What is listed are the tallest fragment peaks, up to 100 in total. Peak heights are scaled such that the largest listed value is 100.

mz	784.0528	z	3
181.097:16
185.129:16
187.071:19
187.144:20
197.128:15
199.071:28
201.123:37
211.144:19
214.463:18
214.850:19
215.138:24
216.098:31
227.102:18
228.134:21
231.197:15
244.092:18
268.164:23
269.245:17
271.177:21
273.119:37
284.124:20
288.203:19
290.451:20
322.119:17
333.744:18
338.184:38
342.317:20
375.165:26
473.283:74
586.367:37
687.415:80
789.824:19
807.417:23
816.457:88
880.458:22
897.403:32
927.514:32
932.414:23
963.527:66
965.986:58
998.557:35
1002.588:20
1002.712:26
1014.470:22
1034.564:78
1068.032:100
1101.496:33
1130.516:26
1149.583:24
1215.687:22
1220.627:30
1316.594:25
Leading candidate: not identified
Neutral mass: 2349.137 Da

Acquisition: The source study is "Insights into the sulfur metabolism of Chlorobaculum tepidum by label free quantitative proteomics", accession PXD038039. The sample under study is from Chlorobaculum tepidum TLS. Conditions of this sample: material: whole cell lysate; time: 20 hours post incubation. enzyme=trypsin. The technique used to fragment the peptides was HCD.